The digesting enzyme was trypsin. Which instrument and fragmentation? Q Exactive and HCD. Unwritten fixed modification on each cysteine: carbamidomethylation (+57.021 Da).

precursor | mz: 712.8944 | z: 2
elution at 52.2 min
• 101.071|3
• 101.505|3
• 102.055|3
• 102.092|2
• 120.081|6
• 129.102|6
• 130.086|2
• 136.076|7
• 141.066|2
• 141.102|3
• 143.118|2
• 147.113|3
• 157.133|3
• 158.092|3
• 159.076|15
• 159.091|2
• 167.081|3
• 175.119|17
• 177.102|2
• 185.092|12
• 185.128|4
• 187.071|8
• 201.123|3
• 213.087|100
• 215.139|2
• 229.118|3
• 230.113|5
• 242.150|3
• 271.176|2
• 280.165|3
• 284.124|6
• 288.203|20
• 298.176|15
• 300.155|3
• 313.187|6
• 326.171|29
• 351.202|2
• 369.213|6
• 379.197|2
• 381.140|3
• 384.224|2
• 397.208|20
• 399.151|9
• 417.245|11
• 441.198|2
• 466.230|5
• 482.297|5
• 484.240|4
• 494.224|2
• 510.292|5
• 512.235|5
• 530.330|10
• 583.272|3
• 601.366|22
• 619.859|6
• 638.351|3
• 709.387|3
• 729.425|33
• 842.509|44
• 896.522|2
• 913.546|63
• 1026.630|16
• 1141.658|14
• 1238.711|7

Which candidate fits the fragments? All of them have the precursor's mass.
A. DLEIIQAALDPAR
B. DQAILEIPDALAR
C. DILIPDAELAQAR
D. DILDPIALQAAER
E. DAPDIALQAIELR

E: DAPDIALQAIELR. The b and y ion matches total 2 for A, 1 for B, 2 for C, 2 for D and 17 for E.

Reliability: 0.99
Annotation: 101.071: imm. Q; 102.055: imm. E; 157.133: internal IA-CO; 158.092: y1-NH3; 159.076: a2; 175.119: y1; 185.092: internal PD-CO; 185.128: internal IA; 187.071: b2; 201.123: internal DI-CO; 213.087: internal PD; 229.118: internal DI; 242.150: internal LQ; 271.176: y2-NH3; 284.124: b3; 288.203: y2; 300.155: internal DIA; 313.187: internal ALQ; 326.171: internal PDI; 381.140: b4-H2O; 384.224: internal ALQA; 397.208: internal APDI; 399.151: b4; 417.245: y3; 484.240: a5; 494.224: b5-H2O; 510.292: internal PDIAL; 512.235: b5; 530.330: y4; 583.272: b6; 601.366: y5; 619.859: y11++; 638.351: internal PDIALQ; 729.425: y6; 842.509: y7; 896.522: y8-NH3; 913.546: y8; 1026.630: y9; 1141.658: y10; 1238.711: y11